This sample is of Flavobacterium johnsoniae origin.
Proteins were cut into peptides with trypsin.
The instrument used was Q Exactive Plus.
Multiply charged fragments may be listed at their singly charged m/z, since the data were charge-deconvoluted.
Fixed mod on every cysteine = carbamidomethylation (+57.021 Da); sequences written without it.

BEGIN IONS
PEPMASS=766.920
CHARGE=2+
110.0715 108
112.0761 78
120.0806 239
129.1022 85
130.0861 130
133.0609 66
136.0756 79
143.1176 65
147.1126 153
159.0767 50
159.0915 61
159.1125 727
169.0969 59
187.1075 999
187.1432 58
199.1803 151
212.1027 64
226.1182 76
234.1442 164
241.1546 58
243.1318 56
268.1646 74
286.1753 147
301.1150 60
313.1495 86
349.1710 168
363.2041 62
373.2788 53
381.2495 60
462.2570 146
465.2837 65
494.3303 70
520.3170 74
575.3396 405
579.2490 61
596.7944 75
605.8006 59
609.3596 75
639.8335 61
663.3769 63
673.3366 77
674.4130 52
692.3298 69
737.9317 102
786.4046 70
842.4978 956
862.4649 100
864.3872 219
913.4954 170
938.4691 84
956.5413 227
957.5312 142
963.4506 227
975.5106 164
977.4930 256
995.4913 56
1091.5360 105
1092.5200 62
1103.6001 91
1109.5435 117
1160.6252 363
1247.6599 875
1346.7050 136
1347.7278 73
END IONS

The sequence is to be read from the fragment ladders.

Precursor m/z 766.920, charge 2+, neutral mass 1531.825 Da.

Starting from water plus a proton (19.018), the y series reads from the C-terminus:
y1 147.1126: +128.0948 = K
y2 234.1442: +87.0316 = S
y3 349.1710: +115.0268 = D
y4 462.2570: +113.0860 = L/I
y5 575.3396: +113.0826 = L/I
y6 674.4130: +99.0734 = V
y8 842.4978: +168.0848 = tentatively A + P, order unknown
y9 956.5413: +114.0435 = N
y10 1103.6001: +147.0588 = F
y11 1160.6252: +57.0251 = G
y12 1247.6599: +87.0347 = S
Interval from the last y ion to the full peptide (MH+): 285.17 = a gap that this step does not resolve

With a proton (1.007) as the starting point, the b ladder from the N-terminus reads:
b2 187.1075: +186.1002 = tentatively S + V, order unknown
b3 286.1753: +99.0678 = V

That gives {186.1002}VSGFN{168.0848}VLLDSK; these steps do not settle the rest. L is written for L/I.

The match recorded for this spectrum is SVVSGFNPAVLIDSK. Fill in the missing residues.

Gap 186.1002 -> SV (186.100)
Gap 168.0848 -> PA (168.090)
Its calculated mass is 1531.825 Da, and the precursor gives 1531.825.

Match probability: 0.99
Fragment annotation: immonium F at 120.08, y1-18 at 129.10, y1-17 at 130.09, y1 at 147.11, a2 at 159.11, b2-18 at 169.10, b2 at 187.11, internal-NP at 212.10, y2 at 234.14, b3-18 at 268.16, b3 at 286.18, y3 at 349.17, internal-PAVL at 381.25, y4 at 462.26, internal-PAVLI at 494.33, y5 at 575.34, internal-PAVLID at 609.36, y6 at 674.41, y8 at 842.50, y9 at 956.54, y10 at 1103.60, y11 at 1160.63, y12 at 1247.66